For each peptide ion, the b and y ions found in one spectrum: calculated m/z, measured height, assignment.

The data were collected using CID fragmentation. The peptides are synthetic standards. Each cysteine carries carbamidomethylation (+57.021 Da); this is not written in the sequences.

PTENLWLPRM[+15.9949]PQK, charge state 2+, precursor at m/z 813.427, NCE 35
-----
772.413 = 100 = y6
741.357 = 33 = b6
1071.577 = 28 = y8
885.497 = 23 = y7
555.277 = 19 = b5
854.441 = 19 = b7
714.377 = 14 = y11²⁺
740.374 = 14 = b12²⁺
442.193 = 9 = b4
592.834 = 9 = y9²⁺
649.856 = 9 = y10²⁺
372.224 = 7 = y3
554.301 = 7 = b9²⁺
764.901 = 7 = y12²⁺
328.150 = 5 = b3
443.252 = 5 = y7²⁺
536.292 = 5 = y8²⁺
627.819 = 5 = b10²⁺
675.361 = 5 = y5
676.345 = 5 = b11²⁺
1107.595 = 5 = b9
1254.630 = 5 = b10
519.260 = 2 = y4
1184.661 = 2 = y9
1298.704 = 2 = y10
-----

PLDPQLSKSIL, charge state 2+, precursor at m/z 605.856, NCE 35
-----
885.540 = 100 = y8
326.171 = 81 = b3
664.366 = 42 = b6
540.308 = 37 = b10²⁺
1000.567 = 27 = y9
483.766 = 22 = b9²⁺
751.398 = 19 = b7
547.345 = 17 = y5
879.493 = 15 = b8
551.282 = 11 = b5
211.144 = 10 = b2
460.313 = 8 = y4
443.274 = 7 = y8²⁺
660.429 = 7 = y6
966.525 = 7 = b9
440.250 = 6 = b8²⁺
1079.609 = 5 = b10
500.787 = 4 = y9²⁺
245.186 = 3 = y2
1113.651 = 3 = y10
332.218 = 2 = y3
423.224 = 1 = b4
557.329 = 1 = y10²⁺
788.488 = 1 = y7
-----

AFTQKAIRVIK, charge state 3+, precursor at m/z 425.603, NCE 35
-----
528.848 = 100 = y9²⁺
602.382 = 11 = y10²⁺
414.295 = 7 = y7²⁺
219.113 = 5 = b2
564.848 = 5 = b10²⁺
478.324 = 4 = y8²⁺
508.306 = 3 = b9²⁺
350.247 = 2 = y6²⁺
515.366 = 2 = y4
699.488 = 2 = y6
827.583 = 2 = y7
147.113 = 1 = y1
628.450 = 1 = y5
-----

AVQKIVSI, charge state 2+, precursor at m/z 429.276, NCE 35
-----
687.440 = 100 = y6
639.419 = 69 = b6
344.224 = 51 = y6²⁺
219.134 = 45 = y2
171.113 = 30 = b2
559.381 = 25 = y5
726.451 = 24 = b7
299.171 = 12 = b3
540.350 = 11 = b5
318.202 = 8 = y3
393.758 = 7 = y7²⁺
132.102 = 6 = y1
363.729 = 5 = b7²⁺
-----

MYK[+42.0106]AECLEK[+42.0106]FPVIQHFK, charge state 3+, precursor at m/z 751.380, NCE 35
-----
894.461 = 100 = y14²⁺
979.979 = 86 = b15²⁺
868.504 = 56 = y7
465.217 = 29 = b3
858.943 = 29 = y13²⁺
1061.046 = 21 = y16²⁺
1015.572 = 15 = y8
794.421 = 10 = y12²⁺
1237.559 = 10 = b9
434.756 = 9 = y7²⁺
619.283 = 9 = b9²⁺
672.383 = 9 = y5
508.290 = 7 = y8²⁺
665.296 = 7 = b5
1067.454 = 7 = b8
593.343 = 6 = y9²⁺
536.254 = 5 = b4
559.299 = 5 = y4
657.864 = 5 = y10²⁺
714.406 = 5 = y11²⁺
938.411 = 5 = b7
1185.678 = 5 = y9
1384.628 = 5 = b10
295.111 = 4 = b2
771.451 = 4 = y6
431.240 = 3 = y3
692.817 = 3 = b10²⁺
825.327 = 3 = b6
294.181 = 2 = y2
413.167 = 2 = b6²⁺
534.230 = 1 = b8²⁺
790.878 = 1 = b12²⁺
847.420 = 1 = b13²⁺
911.449 = 1 = b14²⁺
1314.720 = 1 = y10
-----

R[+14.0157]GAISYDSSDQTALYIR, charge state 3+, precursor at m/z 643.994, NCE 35
-----
740.357 = 100 = b14²⁺
821.889 = 99 = b15²⁺
451.266 = 82 = y3
878.431 = 78 = b16²⁺
634.810 = 66 = y11²⁺
635.388 = 65 = y5
564.350 = 60 = y4
683.815 = 55 = b13²⁺
597.773 = 36 = b11²⁺
288.203 = 31 = y2
864.494 = 27 = y7
736.435 = 25 = y6
533.780 = 21 = y9²⁺
432.751 = 19 = y7²⁺
777.389 = 18 = b7
577.296 = 12 = y10²⁺
662.362 = 12 = b6
1066.553 = 11 = y9
951.453 = 10 = b9
412.267 = 9 = b4
499.299 = 9 = b5
979.521 = 7 = y8
389.198 = 6 = b7²⁺
816.399 = 6 = y14²⁺
476.230 = 5 = b9²⁺
490.264 = 5 = y8²⁺
299.183 = 4 = b3
759.857 = 4 = y13²⁺
880.429 = 4 = y16²⁺
648.297 = 3 = b12²⁺
851.918 = 3 = y15²⁺
228.146 = 2 = b2
282.679 = 2 = y4²⁺
331.685 = 2 = b6²⁺
368.721 = 2 = y6²⁺
716.341 = 2 = y12²⁺
1153.585 = 2 = y10
1194.539 = 2 = b11
226.137 = 1 = y3²⁺
318.197 = 1 = y5²⁺
-----

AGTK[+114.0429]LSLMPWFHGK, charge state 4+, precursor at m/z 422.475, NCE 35
-----
386.200 = 100 = y6²⁺
551.779 = 39 = y9²⁺
451.721 = 37 = y7²⁺
508.263 = 30 = y8²⁺
368.188 = 26 = y9³⁺
293.171 = 10 = b5²⁺
608.321 = 10 = y10²⁺
339.178 = 9 = y8³⁺
336.687 = 8 = b6²⁺
405.883 = 8 = y10³⁺
393.229 = 7 = b7²⁺
585.336 = 7 = b5
771.394 = 7 = y6
520.278 = 6 = y12³⁺
301.483 = 5 = y7³⁺
458.750 = 5 = b8²⁺
539.285 = 5 = y13³⁺
472.251 = 4 = b4
514.263 = 4 = b13³⁺
257.803 = 3 = y6³⁺
337.674 = 3 = y5²⁺
486.596 = 3 = y11³⁺
785.452 = 3 = b7
236.629 = 2 = b4²⁺
488.262 = 2 = y4
672.367 = 2 = b6
230.114 = 1 = b3
341.193 = 1 = y3
600.316 = 1 = b10²⁺
674.341 = 1 = y5
-----

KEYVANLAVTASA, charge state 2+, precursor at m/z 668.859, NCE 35
-----
988.546 = 100 = b9
624.335 = 83 = b12²⁺
818.441 = 48 = b7
889.478 = 36 = b8
1160.631 = 36 = b11
580.819 = 35 = b11²⁺
632.361 = 29 = y7
349.172 = 28 = y4
520.277 = 28 = b4
1089.594 = 27 = b10
817.441 = 26 = y9
519.277 = 23 = y6
545.301 = 21 = b10²⁺
591.314 = 21 = b5
746.404 = 21 = y8
448.240 = 18 = y5
705.357 = 11 = b6
445.243 = 7 = b8²⁺
916.510 = 7 = y10
1208.616 = 7 = y12
248.124 = 6 = y3
421.208 = 6 = b3
494.777 = 6 = b9²⁺
258.145 = 4 = b2
1079.573 = 4 = y11
409.724 = 3 = b7²⁺
353.182 = 2 = b6²⁺
-----

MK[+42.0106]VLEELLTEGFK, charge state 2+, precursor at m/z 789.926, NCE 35
-----
772.391 = 100 = b6
1178.630 = 76 = y10
1277.699 = 59 = y11
401.222 = 52 = b3
1065.546 = 51 = y9
581.293 = 43 = y5
302.153 = 34 = b2
694.377 = 31 = y6
807.461 = 26 = y7
936.504 = 25 = y8
998.559 = 25 = b8
643.348 = 23 = b5
724.406 = 23 = y12²⁺
514.306 = 22 = b4
885.475 = 20 = b7
351.203 = 16 = y3
480.245 = 14 = y4
1099.607 = 12 = b9
1432.739 = 12 = b12
716.873 = 10 = b12²⁺
294.181 = 7 = y2
1228.649 = 7 = b10
614.828 = 4 = b10²⁺
1285.671 = 4 = b11
589.819 = 3 = y10²⁺
639.353 = 3 = y11²⁺
347.692 = 2 = y6²⁺
499.783 = 2 = b8²⁺
443.241 = 1 = b7²⁺
533.277 = 1 = y9²⁺
1447.804 = 1 = y12
-----

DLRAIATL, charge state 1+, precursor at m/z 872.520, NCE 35
-----
757.493 = 100 = y7
644.409 = 6 = y6
741.425 = 4 = b7
640.378 = 3 = b6
385.219 = 2 = b3
569.341 = 2 = b5
-----

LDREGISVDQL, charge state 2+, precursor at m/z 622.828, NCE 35
-----
870.468 = 100 = b8
684.367 = 73 = b6
557.280 = 67 = b10²⁺
985.495 = 45 = b9
561.288 = 44 = y5
375.187 = 29 = y3
493.251 = 21 = b9²⁺
771.400 = 19 = b7
514.262 = 17 = b4
566.286 = 12 = y10²⁺
571.283 = 10 = b5
260.160 = 9 = y2
474.256 = 8 = y4
385.219 = 7 = b3
1113.553 = 6 = b10
508.772 = 5 = y9²⁺
731.393 = 5 = y7
860.436 = 5 = y8
342.687 = 4 = b6²⁺
435.738 = 4 = b8²⁺
1016.537 = 4 = y9
674.372 = 3 = y6
229.118 = 2 = b2
386.203 = 2 = b7²⁺
1131.564 = 1 = y10
-----

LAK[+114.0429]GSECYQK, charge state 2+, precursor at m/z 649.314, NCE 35
-----
557.253 = 100 = y8²⁺
871.361 = 65 = y7
592.772 = 48 = y9²⁺
427.266 = 45 = b3
598.265 = 9 = y4
814.340 = 9 = y6
1151.515 = 7 = b9
727.308 = 5 = y5
1023.456 = 5 = b8
1113.499 = 5 = y8
438.235 = 4 = y3
484.288 = 4 = b4
571.320 = 4 = b5
700.362 = 4 = b6
860.393 = 3 = b7
275.171 = 1 = y2
512.232 = 1 = b8²⁺
-----